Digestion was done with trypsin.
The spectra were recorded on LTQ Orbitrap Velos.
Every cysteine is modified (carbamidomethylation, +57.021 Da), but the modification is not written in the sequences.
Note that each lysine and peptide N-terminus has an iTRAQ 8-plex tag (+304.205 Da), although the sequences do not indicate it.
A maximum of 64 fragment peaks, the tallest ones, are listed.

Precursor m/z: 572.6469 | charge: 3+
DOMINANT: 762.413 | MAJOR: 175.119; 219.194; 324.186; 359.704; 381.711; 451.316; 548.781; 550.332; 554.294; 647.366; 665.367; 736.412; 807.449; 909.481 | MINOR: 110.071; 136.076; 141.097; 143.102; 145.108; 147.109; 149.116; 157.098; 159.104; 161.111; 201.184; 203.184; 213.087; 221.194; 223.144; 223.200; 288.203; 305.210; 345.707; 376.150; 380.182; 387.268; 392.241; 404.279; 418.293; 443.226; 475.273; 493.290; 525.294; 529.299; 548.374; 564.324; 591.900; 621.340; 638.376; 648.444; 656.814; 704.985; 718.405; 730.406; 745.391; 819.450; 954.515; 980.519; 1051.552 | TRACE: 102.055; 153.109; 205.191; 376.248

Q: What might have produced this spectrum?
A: STATAAFPDYVLR, near certain, 99%

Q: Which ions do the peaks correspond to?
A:
175.119: y1
288.203: y2
387.268: y3
550.332: y4
762.413: y6
381.711: y6^2
909.481: y7
980.519: y8
392.241: b1
493.290: b2
564.324: b3
665.367: b4
736.412: b5
807.449: b6
954.515: b7
1051.552: b8
745.391: y6-17
475.273: b2-18
647.366: b4-18
718.405: b5-18
213.087: int PD
376.150: int PDY
136.076: imm. Y
305.210: tag ion

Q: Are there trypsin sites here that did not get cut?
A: No missed cleavages.

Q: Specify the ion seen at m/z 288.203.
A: The peak at m/z 288.203 belongs to y2, i.e. the last 2 residues (LR), charge 1+.